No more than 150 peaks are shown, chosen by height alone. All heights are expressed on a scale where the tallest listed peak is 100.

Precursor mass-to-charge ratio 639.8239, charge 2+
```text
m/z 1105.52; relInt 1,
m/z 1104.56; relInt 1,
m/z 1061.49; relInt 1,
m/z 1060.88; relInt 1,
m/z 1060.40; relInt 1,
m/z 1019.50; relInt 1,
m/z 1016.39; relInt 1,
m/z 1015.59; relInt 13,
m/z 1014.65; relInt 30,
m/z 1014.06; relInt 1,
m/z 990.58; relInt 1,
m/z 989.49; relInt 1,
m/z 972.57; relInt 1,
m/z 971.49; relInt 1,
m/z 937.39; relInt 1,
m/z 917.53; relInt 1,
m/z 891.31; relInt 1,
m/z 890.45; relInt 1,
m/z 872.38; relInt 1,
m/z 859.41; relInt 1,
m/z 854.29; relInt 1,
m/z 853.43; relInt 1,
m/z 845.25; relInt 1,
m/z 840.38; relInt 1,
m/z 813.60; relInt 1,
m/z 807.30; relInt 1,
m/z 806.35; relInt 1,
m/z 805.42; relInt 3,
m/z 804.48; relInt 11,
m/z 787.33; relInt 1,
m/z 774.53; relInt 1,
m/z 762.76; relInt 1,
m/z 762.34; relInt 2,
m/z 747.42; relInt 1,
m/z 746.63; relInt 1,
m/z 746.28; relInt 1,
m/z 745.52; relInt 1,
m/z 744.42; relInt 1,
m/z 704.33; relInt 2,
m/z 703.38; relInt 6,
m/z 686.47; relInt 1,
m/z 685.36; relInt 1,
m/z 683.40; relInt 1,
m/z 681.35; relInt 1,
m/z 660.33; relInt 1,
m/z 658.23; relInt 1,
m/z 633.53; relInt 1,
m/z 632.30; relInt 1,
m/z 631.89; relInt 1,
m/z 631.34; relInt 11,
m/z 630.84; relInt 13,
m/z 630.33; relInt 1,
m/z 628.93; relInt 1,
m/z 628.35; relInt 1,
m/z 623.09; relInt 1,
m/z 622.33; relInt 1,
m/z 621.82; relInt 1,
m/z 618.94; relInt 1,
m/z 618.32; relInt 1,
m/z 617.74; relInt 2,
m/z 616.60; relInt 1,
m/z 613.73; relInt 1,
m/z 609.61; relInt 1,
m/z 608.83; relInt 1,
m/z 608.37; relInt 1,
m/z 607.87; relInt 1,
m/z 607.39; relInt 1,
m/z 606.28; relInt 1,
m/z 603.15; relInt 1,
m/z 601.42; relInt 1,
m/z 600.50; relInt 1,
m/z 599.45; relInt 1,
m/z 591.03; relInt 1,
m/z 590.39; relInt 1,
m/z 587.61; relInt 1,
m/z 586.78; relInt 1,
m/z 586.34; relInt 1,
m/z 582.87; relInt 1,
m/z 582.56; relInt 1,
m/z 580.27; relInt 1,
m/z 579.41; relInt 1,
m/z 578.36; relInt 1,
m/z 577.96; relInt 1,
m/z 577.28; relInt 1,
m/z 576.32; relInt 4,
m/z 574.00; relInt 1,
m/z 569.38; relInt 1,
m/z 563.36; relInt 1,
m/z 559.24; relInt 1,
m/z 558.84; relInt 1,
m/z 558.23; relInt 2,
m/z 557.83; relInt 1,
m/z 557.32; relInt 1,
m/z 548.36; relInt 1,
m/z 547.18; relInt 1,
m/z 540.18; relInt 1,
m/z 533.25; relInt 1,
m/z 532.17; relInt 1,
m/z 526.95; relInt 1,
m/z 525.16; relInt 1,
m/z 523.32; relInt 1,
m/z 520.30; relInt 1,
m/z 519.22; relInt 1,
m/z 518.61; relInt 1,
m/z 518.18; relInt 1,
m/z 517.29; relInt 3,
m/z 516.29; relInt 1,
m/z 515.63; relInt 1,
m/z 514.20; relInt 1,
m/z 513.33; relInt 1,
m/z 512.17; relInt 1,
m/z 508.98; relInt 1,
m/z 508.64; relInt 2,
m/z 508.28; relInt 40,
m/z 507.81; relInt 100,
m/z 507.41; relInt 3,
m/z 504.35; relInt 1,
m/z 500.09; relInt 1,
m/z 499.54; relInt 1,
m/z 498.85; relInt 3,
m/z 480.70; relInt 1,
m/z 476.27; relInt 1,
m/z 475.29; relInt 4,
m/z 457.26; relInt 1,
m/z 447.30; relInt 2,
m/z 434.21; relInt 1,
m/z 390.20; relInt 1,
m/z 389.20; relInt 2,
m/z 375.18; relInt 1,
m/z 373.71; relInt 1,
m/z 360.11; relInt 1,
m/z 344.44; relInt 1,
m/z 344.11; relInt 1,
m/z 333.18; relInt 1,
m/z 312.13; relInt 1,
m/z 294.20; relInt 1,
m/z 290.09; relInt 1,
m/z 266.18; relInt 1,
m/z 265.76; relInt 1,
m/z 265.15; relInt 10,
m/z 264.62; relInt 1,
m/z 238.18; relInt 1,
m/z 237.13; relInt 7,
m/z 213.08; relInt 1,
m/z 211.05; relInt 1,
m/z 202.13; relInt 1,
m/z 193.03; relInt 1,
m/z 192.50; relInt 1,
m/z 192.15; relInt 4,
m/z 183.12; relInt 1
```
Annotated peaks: 389.20 -> y3 +VDR; 517.29 -> y4 +Q; 703.38 -> y5 +W; 804.48 -> y6 +T; 1014.65 -> y8 +PI; 507.81 -> y8(2+); 265.15 -> b2 +YT; 475.29 -> b4 +PI; 576.32 -> b5 +T; 498.85 -> y8-H2O(2+); 237.13 -> a2; 630.84 -> precursor-H2O(2+); 390.20 -> y3 13C; 476.27 -> b4 13C; 518.18 -> y4 13C; 577.28 -> b5 13C; 704.33 -> y5 13C; 805.42 -> y6 13C; 1015.59 -> y8 13C
Top candidate: YTPITWQVDR
Reliability: 99%
Explained intensity: 64%
Cleavages seen: 5 of 9

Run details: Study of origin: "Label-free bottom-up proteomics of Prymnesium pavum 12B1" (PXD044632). Taxon: Prymnesium parvum. Sample details: strain: 12B1; material: lyophilized cell pellet; extract: tryptic peptides (urea/SDS lysate). Digestion of the proteins employed trypsin. Tandem mass spectra were obtained on Orbitrap Fusion by means of CID fragmentation. Low-resolution MS/MS; allow 0.5 m/z on fragment masses.